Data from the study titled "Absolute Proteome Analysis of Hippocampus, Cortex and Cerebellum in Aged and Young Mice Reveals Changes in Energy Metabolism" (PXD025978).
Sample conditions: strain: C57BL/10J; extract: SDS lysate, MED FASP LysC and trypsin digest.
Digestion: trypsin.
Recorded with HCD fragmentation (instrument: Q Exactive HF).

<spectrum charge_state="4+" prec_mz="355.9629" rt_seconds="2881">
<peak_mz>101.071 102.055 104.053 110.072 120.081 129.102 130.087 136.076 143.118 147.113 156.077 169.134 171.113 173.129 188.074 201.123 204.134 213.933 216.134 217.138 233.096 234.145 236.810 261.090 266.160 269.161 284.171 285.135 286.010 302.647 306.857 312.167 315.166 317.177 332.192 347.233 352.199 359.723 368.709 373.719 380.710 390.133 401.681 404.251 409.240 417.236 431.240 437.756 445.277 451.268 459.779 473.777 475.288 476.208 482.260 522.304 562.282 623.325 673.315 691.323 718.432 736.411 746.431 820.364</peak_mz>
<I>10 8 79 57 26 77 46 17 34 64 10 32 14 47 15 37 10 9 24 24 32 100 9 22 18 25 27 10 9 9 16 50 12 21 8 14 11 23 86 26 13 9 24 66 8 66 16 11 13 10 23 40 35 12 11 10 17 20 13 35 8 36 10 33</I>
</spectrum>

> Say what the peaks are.
m/z 234.145: y2
m/z 368.709: b6^2+
m/z 129.102: y1-18
m/z 404.251: y4
m/z 417.236: b7^2+
m/z 147.113: y1
m/z 110.072: imm(H)
m/z 312.167: b5^2+
m/z 173.129: a2
m/z 130.087: y1-17
m/z 473.777: b8^2+
m/z 201.123: b2
m/z 736.411: b6
m/z 475.288: y5
m/z 143.118: int. GL-28
m/z 216.134: y2-18
m/z 623.325: b5
m/z 347.233: y3
m/z 171.113: int. GL
m/z 102.055: imm(E)

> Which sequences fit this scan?
TVHERIPLAGLSK (confidence 0.99)

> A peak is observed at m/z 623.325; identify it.
The ion b5 gives the peak at m/z 623.325; it corresponds to the first 5 residues (TVHER), charge 1+.

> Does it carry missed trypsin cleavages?
1 skipped, after R5.

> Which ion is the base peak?
The ion y2 gives the peak at m/z 234.145; it corresponds to the last 2 residues (SK), charge 1+.